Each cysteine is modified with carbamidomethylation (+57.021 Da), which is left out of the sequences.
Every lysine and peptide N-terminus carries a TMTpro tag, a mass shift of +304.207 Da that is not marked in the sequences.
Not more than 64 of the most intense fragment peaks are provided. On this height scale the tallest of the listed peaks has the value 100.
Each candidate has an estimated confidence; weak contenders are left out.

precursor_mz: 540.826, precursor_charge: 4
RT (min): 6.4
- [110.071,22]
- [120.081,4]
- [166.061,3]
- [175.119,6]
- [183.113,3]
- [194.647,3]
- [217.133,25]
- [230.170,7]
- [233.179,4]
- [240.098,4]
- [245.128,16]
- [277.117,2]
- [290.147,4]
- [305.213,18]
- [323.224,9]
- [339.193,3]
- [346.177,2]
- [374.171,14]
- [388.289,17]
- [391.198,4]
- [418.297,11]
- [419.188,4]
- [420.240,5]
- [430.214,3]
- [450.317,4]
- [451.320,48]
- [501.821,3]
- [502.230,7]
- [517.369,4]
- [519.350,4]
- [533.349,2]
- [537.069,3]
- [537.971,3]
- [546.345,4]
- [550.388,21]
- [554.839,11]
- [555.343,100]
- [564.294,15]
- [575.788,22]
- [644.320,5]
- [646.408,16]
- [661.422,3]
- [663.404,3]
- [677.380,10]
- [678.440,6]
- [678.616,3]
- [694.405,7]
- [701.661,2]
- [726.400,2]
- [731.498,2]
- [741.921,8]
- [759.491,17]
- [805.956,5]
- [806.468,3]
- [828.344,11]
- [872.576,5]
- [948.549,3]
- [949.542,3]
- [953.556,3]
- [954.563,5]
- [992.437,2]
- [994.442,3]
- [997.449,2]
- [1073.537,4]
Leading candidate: DSGLKPFEQVK, confident
Modified residues: only the fixed ones
Chemical formula: C80[13C]21H165N17[15N]6O27
Cleavages seen: 8 of 10
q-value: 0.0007
Protein match: Long-chain-fatty-acid--CoA ligase 1 (ACSL1, P33121)
Residues: 644-654
Organism: Homo sapiens
Peak identities:
451.320 y1+
550.388 y2+
678.440 y3+
954.563 y5+
420.240 b1+
564.294 b3+
677.380 b4+
555.343 b5++
741.921 b8++
805.956 b9++
661.422 y3-NH3+
546.345 b5-H2O++
217.133 internal PF-CO
245.128 internal PF
277.117 internal FE
374.171 internal PFE
502.230 internal PFEQ
806.468 internal KPFE
120.081 F immonium
305.213 intact tag

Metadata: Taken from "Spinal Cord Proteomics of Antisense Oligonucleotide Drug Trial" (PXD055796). Species: Homo sapiens. Conditions of this sample: run type: fraction series; material: spinal cord tissue; extract: high-pH reversed-phase peptide fraction; fraction: 06. Peptides were generated by digestion with trypsin. Fragmentation by HCD; spectra measured on Orbitrap Astral.